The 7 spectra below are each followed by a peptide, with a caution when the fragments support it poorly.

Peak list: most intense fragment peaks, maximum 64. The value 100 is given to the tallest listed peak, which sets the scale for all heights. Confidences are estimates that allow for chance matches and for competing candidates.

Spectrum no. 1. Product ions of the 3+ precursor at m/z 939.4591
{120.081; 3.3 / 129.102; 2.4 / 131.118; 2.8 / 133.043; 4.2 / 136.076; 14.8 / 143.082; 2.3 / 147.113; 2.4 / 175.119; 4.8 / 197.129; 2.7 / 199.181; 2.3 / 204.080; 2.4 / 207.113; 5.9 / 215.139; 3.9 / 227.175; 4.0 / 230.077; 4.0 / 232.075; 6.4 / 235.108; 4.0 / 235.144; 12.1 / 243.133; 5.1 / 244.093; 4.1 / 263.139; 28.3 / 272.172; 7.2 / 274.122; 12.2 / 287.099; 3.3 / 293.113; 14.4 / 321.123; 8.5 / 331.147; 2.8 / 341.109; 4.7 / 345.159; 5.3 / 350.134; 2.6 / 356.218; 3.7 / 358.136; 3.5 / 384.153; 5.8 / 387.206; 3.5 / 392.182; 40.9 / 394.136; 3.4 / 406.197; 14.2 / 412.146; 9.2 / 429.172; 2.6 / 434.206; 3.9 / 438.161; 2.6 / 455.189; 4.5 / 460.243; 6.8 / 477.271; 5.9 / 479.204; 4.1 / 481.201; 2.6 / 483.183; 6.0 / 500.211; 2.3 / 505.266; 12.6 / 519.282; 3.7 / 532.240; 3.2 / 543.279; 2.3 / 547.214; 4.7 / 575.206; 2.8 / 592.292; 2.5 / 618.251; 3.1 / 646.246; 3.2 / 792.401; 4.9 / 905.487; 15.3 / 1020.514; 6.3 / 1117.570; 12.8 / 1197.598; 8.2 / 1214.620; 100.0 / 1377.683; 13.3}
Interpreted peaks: no assignments
Leading candidate: none found
Precursor neutral mass: 2815.355 Da

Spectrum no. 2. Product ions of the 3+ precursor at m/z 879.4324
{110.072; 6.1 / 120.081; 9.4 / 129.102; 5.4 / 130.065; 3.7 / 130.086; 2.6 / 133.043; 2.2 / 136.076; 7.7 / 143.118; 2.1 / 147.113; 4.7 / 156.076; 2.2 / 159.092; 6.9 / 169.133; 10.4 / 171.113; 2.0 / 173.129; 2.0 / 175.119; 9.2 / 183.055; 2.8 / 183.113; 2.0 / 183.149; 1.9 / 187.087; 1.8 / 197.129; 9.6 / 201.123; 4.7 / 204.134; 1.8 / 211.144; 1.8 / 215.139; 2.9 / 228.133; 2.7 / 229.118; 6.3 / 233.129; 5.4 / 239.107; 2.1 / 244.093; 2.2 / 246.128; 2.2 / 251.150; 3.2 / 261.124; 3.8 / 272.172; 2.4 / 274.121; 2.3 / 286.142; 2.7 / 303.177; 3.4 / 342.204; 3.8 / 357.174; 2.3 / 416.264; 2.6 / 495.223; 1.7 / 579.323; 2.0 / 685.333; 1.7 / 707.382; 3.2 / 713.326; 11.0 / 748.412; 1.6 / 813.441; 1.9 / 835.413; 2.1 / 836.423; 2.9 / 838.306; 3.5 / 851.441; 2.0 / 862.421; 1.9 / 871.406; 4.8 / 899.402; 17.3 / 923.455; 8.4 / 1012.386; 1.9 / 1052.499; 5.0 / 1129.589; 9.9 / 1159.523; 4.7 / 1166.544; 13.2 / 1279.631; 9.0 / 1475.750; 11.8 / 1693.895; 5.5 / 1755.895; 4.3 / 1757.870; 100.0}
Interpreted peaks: y1 at 175.119, y2 at 303.177, y3 at 416.264, y4 at 579.323, y5 at 707.382, y6 at 836.423, y7 at 923.455, y8 at 1052.499, y9 at 1166.544, y10 at 1279.631, y12 at 1475.750, b2 at 251.150, b4 at 495.223, b6 at 713.326, b7 at 899.402, b9 at 1159.523, b4-H2O(2+) at 239.107, a6 at 685.333, a7 at 871.406, int INE at 357.174, H immonium at 110.072, F immonium at 120.081, Y immonium at 136.076, W immonium at 159.092
Leading candidate: LHEDFAWPYPVINESEQYLQR via the M+2 peak, probability 0.90
Calculated mass: 2633.2551 Da; Explained intensity: 39%; Bonds covered: 15 of 20; Precursor neutral mass: 2635.275 Da (M+2 peak)

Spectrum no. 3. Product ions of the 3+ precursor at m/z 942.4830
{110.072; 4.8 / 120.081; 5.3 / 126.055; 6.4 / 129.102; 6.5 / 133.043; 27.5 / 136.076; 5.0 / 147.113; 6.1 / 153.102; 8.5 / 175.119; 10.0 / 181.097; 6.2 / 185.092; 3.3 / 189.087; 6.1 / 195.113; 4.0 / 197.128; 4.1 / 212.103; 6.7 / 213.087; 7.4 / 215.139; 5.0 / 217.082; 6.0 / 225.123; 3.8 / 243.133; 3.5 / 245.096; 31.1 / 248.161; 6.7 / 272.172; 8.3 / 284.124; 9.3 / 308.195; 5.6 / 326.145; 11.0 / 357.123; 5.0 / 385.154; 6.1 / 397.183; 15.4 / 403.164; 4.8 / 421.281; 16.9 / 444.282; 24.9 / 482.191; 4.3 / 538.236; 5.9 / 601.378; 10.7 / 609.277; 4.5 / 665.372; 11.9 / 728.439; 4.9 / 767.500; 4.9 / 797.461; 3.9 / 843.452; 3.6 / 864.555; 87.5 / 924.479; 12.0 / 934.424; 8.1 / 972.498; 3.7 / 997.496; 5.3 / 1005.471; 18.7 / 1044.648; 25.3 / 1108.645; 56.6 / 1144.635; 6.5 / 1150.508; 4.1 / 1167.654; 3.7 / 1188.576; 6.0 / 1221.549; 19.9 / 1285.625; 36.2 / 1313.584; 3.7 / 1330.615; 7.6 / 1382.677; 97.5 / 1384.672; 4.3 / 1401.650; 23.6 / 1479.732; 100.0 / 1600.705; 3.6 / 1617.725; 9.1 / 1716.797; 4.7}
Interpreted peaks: y1 at 147.113, y2 at 248.161, y4 at 444.282, y7 at 767.500, y8 at 864.555, y10 at 1108.645, b2 at 217.082, b11 at 1150.508, b12 at 1221.549, b16 at 1617.725, b17 at 1716.797, y1-H2O at 129.102, y10-CH4SO at 1044.648, b5-H2O at 482.191, b16-NH3 at 1600.705, a2 at 189.087, int PDA at 284.124, int PPL at 308.195, int PNN at 326.145, int NAPN at 397.183, int PPLL at 421.281, int PM[Oxidation]PPLL at 665.372, H immonium at 110.072
Leading candidate: SEPDALASHQNAPNNAVPM[Oxidation]PPLLPVTK via the M+1 peak, probability 0.90
Calculated mass: 2823.4225 Da; Explained intensity: 40%; Bonds covered: 10 of 26; Source protein: SFRICE_006018 (SFRICE_006018, A0A2H1VN10); Precursor neutral mass: 2824.427 Da (M+1 peak)

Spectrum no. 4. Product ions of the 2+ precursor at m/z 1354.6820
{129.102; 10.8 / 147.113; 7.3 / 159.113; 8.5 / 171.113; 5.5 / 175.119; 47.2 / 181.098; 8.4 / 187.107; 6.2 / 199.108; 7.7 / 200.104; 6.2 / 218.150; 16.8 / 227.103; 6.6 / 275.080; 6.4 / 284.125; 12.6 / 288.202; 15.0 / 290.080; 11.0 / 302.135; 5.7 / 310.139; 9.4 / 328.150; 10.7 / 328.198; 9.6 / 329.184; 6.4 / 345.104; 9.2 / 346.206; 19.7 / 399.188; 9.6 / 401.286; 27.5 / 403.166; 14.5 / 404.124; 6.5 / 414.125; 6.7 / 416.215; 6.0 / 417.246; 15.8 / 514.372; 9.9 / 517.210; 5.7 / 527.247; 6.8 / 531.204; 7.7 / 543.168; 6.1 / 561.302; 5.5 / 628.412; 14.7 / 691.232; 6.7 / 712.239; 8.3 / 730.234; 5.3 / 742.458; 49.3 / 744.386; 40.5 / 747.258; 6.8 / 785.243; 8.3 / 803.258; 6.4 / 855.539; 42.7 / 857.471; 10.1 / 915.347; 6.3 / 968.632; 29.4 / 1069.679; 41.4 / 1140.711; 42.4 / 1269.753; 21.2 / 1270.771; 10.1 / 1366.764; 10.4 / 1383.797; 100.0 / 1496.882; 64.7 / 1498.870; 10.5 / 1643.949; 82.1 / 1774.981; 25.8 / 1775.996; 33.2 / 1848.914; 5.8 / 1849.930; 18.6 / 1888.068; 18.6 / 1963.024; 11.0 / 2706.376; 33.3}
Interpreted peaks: y1 at 175.119, y2 at 288.202, y3 at 401.286, y4 at 514.372, y5 at 628.412, y6 at 742.458, y7 at 855.539, y8 at 968.632, y9 at 1069.679, y10 at 1140.711, y11 at 1269.753, y12 at 1383.797, y13 at 1496.882, y14 at 1643.949, y15 at 1774.981, y16 at 1888.068, b2 at 187.107, b3 at 302.135, b5 at 531.204, b6 at 691.232, y12-NH3 at 1366.764, b3-H2O at 284.125, b7-NH3 at 803.258, b8-H2O at 915.347, a2 at 159.113, int NC[Carbamidomethyl] at 275.080, int C[Carbamidomethyl]E at 290.080, int DDN at 345.104, int C[Carbamidomethyl]EL at 403.166, int NC[Carbamidomethyl]E at 404.124, int NC[Carbamidomethyl]EL at 517.210, y15 13C at 1775.996
Leading candidate: SVDDNC[Carbamidomethyl]ELMFLNEATLLNNILIR via the M+1 peak, probability 0.99
Calculated mass: 2706.3357 Da; Explained intensity: 69%; Bonds covered: 20 of 22; Source protein: Myosin heavy chain 95F isoform X1 (LOC118268178, A0A9R0D2Z9); Precursor neutral mass: 2707.349 Da (M+1 peak)

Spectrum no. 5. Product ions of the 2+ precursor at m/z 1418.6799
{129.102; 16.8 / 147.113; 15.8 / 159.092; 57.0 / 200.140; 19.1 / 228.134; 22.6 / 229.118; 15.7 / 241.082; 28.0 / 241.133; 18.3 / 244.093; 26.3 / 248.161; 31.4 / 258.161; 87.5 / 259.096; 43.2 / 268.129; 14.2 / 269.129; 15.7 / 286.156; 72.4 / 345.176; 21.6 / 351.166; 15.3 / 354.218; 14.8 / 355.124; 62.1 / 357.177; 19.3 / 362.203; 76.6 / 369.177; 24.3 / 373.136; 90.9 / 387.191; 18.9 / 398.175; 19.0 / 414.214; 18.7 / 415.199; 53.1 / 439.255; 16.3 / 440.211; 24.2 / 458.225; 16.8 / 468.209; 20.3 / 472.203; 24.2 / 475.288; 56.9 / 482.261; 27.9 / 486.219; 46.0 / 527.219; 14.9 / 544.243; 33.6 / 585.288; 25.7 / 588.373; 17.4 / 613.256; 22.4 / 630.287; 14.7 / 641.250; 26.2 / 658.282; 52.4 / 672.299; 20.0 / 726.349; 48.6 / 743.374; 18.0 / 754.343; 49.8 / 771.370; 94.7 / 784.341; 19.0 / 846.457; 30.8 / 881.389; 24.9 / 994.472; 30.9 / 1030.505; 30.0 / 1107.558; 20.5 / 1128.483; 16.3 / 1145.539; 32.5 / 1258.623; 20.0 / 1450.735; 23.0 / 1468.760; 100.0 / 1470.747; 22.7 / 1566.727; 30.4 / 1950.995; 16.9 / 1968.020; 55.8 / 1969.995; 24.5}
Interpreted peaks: y1 at 147.113, y2 at 248.161, y3 at 362.203, y4 at 475.288, y5 at 588.373, y7 at 846.457, y9 at 1128.483, y13 at 1566.727, b2 at 286.156, b3 at 415.199, b4 at 544.243, b5 at 658.282, b6 at 771.370, y1-H2O at 129.102, y3-NH3 at 345.176, y9-H3PO4 at 1030.505, y10-H3PO4 at 1145.539, y11-H3PO4 at 1258.623, y12-H2O(2+) at 726.349, y13-H3PO4 at 1468.760, y18-H3PO4 at 1968.020, b5-NH3 at 641.250, b6-NH3 at 754.343, a2 at 258.161, a5 at 630.287, a6 at 743.374, int NI-CO at 200.140, int NI at 228.134, int VE at 229.118, int EN at 244.093, int EEN-H2O at 355.124, int ENI at 357.177, int EEN at 373.136, int PTST at 387.191, int PLLD at 439.255, int VEEN at 472.203, int EENI at 486.219, W immonium at 159.092
Leading candidate: WVEENIPTSTLPLLDS[Phospho]DEEIINTK, probability 0.95
Calculated mass: 2835.3467 Da; Explained intensity: 73%; Bonds covered: 13 of 23; Precursor neutral mass: 2835.345 Da

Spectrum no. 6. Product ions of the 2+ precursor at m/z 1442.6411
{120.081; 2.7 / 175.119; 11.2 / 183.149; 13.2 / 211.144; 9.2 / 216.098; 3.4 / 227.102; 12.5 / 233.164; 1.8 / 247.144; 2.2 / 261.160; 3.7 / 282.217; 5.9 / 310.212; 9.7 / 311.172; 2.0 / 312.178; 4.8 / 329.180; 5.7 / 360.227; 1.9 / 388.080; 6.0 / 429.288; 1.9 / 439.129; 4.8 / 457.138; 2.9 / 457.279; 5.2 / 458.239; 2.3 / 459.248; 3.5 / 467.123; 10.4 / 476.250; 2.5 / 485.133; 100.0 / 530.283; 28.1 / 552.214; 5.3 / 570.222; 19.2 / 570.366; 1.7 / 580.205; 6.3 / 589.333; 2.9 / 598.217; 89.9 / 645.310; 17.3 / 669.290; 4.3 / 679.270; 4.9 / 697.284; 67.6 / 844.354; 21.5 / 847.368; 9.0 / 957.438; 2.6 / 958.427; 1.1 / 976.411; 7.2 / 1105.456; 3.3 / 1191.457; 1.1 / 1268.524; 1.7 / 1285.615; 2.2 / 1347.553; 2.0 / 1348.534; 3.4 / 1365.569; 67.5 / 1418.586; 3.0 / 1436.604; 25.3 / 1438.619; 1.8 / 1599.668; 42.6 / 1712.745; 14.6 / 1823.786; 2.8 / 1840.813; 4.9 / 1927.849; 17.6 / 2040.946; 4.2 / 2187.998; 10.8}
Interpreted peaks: y1 at 175.119, y2 at 312.178, y3 at 459.248, y4 at 530.283, y5 at 645.310, y7 at 847.368, y8 at 976.411, y9 at 1105.456, y10 at 1268.524, y11 at 1365.569, y12 at 1436.604, y13 at 1599.668, y14 at 1712.745, y15 at 1840.813, y16 at 1927.849, y17 at 2040.946, y18 at 2187.998, b3 at 388.080, b4 at 485.133, b5 at 598.217, b6 at 697.284, b7 at 844.354, b8 at 957.438, b11 at 1285.615, y11-H2O at 1347.553, y11-NH3 at 1348.534, y12-H2O at 1418.586, y15-NH3 at 1823.786, b4-H2O at 467.123, b5-H2O at 580.205, b6-H2O at 679.270, a4 at 457.138, a5 at 570.222, a6 at 669.290, int PL-CO at 183.149, int PL at 211.144, int SQ at 216.098, int EP at 227.102, int FL-CO at 233.164, int VF at 247.144, int FL at 261.160, int PLV at 310.212, int LSQ-H2O at 311.172, int LSQ at 329.180, int LVF at 360.227, int PLVF at 457.279, int FLSQ at 476.250, int PLVFL at 570.366, F immonium at 120.081
Leading candidate: C[Pyro-carbamidomethyl]DEPLVFLSQIYAPYEESDDAFHR, probability 0.70; none of these, probability 0.30
Precursor neutral mass: 2883.268 Da

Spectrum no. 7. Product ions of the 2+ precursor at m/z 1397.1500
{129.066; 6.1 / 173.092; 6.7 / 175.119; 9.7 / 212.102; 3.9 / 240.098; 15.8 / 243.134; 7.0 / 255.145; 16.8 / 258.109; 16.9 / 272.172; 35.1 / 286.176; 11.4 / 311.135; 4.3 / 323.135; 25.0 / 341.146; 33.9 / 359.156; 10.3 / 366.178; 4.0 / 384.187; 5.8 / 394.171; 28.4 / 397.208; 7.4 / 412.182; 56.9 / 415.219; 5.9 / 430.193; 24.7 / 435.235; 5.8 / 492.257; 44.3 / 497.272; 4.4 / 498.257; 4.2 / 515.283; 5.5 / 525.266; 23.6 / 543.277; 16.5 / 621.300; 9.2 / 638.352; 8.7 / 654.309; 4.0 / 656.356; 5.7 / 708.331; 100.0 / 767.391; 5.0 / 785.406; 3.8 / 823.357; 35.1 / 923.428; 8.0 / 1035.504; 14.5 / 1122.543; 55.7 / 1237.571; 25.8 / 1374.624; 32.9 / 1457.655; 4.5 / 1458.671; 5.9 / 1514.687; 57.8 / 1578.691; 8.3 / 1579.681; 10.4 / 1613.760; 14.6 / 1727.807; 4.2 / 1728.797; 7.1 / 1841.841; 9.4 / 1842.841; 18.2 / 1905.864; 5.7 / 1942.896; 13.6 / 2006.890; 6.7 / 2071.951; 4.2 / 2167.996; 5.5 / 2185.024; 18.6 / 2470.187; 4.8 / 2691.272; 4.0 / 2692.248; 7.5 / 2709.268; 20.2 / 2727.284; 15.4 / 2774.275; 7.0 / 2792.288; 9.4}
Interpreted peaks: y1 at 175.119, y2 at 272.172, y3 at 435.235, y4 at 492.257, y5 at 621.300, y6 at 708.331, y7 at 823.357, y9 at 1035.504, y10 at 1122.543, y11 at 1237.571, y12 at 1374.624, y14 at 1578.691, y18 at 2006.890, b2 at 258.109, b3 at 359.156, b4 at 430.193, b5 at 543.277, b6 at 656.356, b7 at 785.406, y2-NH3 at 255.145, y14-CH4SO at 1514.687, y15-CH4SO at 1613.760, y16-CH4SO at 1727.807, y17-CH4SO at 1841.841, y18-CH4SO at 1942.896, y20-CH4SO at 2185.024, y23-CH4SO at 2470.187, b2-H2O at 240.098, b3-H2O at 341.146, b4-H2O at 412.182, b5-H2O at 525.266, b6-H2O at 638.352, b7-H2O at 767.391, a5 at 515.283, int TA at 173.092, int LE at 243.134, int TAI at 286.176, int DSLV at 415.219, y14 13C at 1579.681, y16-CH4SO 13C at 1728.797, y17-CH4SO 13C at 1842.841
Leading candidate: EQTAILETNNVGM[Oxidation]HDSLVDSEGYPR via the M+2 peak, probability 0.99
Calculated mass: 2790.2767 Da; Explained intensity: 81%; Bonds covered: 18 of 24; Precursor neutral mass: 2792.285 Da (M+2 peak)

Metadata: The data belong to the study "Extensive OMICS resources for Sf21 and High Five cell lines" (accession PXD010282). The study covers Spodoptera frugiperda and Trichoplusia ni. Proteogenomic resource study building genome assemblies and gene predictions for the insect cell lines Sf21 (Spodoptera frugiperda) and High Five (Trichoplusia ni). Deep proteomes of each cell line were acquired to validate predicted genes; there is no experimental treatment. Protease: trypsin. Note that fragments of known charge are reported as if singly charged.